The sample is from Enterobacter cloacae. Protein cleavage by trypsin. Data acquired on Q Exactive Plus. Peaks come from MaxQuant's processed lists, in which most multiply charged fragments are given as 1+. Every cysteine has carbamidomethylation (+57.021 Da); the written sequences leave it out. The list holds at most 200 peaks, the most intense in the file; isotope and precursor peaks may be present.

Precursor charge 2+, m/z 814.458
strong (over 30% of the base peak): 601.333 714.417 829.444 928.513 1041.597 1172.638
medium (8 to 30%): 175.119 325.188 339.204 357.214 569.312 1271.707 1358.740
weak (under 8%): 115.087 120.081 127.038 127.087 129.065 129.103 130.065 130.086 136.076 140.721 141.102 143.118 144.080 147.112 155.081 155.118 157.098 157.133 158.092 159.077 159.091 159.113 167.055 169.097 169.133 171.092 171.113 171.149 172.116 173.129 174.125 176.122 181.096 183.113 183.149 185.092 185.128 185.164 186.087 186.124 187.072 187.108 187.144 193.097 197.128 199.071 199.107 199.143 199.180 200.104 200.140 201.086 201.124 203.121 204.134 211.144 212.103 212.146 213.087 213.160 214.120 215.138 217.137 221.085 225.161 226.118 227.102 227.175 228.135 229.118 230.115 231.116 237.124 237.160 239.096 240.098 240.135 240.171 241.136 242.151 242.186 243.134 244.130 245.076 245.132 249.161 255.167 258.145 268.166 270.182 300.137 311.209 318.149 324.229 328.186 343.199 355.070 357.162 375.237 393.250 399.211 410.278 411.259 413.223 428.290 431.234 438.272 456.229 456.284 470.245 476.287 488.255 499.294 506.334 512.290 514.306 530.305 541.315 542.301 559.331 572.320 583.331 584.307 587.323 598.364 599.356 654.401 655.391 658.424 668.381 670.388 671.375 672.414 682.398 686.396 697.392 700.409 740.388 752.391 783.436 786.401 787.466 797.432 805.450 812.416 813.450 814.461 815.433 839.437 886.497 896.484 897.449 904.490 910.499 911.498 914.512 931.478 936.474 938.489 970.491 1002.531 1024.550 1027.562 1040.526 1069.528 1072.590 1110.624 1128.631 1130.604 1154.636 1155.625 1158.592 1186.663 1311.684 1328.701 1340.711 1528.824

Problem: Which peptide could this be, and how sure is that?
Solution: VGLSVMLVDIPETVR
P(correct): 0.99

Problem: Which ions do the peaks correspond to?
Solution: y1 (175.119) | y3 (375.237) | y5 (601.333) | y6 (714.417) | y7 (829.444) | y8 (928.513) | y9 (1041.597) | y10 (1172.638) | y11 (1271.707) | y12 (1358.740) | b2 (157.098) | b3 (270.182) | b4 (357.214) | b5 (456.284) | b6 (587.323) | b7 (700.409) | b9 (914.512) | y1-NH3 (158.092) | y5-NH3 (584.307) | y6-NH3 (697.392) | y7-NH3 (812.416) | y8-H2O (910.499) | y10-H2O (1154.636) | b4-H2O (339.204) | b5-H2O (438.272) | b6-H2O (569.312) | b7-H2O (682.398) | a2 (129.103) | a3 (242.186) | a5 (428.290) | a6 (559.331) | a7 (672.414) | prec-H2O++ (805.450) | prec++ (814.461) | int GL-CO (143.118) | int SV-CO (159.113) | int SV-H2O (169.097) | int GL (171.113) | int LS-CO (173.129) | int LS-H2O (183.113) | int IP-CO (183.149) | int LV-CO (185.164) | int SV (187.108) | int PE-CO (199.107) | int LS (201.124) | int VM-CO (203.121) | int IP (211.144) | int LV (213.160) | int ML-CO (217.137) | int PE (227.102) | int DI (229.118) | int VM (231.116) | int GLS-H2O (240.135) | int ML (245.132) | int GLS (258.145) | int SVM-H2O (300.137) | int SVM (318.149) | int LVD (328.186) | int LSVM (431.234) | int GL M+1 (172.116) | y1 M+1 (176.122) | int IP M+1 (212.146) | int GLS-H2O M+1 (241.136)

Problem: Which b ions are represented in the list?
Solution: b2, b3, b4, b5, b6, b7 and b9.